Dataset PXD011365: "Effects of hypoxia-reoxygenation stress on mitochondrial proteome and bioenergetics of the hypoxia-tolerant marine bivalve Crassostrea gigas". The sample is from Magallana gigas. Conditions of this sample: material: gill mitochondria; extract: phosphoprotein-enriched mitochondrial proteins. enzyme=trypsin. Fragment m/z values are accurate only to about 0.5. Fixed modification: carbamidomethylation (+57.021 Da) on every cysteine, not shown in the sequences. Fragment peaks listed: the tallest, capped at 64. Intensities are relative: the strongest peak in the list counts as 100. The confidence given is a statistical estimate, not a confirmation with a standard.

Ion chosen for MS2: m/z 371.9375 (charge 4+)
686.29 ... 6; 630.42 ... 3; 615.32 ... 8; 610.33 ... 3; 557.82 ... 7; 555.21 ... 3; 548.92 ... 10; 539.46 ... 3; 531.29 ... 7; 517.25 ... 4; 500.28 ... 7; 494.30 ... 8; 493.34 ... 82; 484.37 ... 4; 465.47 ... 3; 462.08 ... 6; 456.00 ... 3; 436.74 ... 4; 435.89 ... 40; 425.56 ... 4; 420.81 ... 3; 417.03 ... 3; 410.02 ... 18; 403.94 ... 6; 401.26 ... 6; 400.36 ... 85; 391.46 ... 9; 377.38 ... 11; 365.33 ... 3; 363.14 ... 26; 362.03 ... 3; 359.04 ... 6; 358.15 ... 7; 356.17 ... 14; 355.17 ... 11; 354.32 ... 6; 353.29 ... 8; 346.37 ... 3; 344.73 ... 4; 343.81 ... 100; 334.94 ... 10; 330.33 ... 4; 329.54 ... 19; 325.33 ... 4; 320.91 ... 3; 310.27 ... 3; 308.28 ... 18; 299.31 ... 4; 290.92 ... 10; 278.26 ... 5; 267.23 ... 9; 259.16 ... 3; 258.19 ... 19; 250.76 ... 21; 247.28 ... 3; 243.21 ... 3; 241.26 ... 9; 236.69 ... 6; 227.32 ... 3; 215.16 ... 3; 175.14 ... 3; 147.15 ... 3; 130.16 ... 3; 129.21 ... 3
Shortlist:
  TRIEDALMNHER (very high, 99%)
Modified residues: none | Intensity explained: 66% | Backbone bonds with an ion: 6 of 11 | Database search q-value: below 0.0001 | Precursor neutral mass: 1483.721 Da | Order not fixed by the main ion series: T1-R2, I3-E4, L7-M8, N9-E11
What each peak is: y1 175.14 | y4 555.21 | y6^3+ 267.23 | y7^2+ 435.89 | y7^3+ 290.92 | y8^2+ 493.34 | y8^3+ 329.54 | y10^3+ 410.02 | b2 258.19 | b4 500.28 | b4^2+ 250.76 | b5 615.32 | b5^2+ 308.28 | b6^2+ 343.81 | y9-18^2+ 548.92 | b2-17 241.26 | b7-18^2+ or y6-18^2+ 391.46 | y6^2+ or b7^2+ 400.36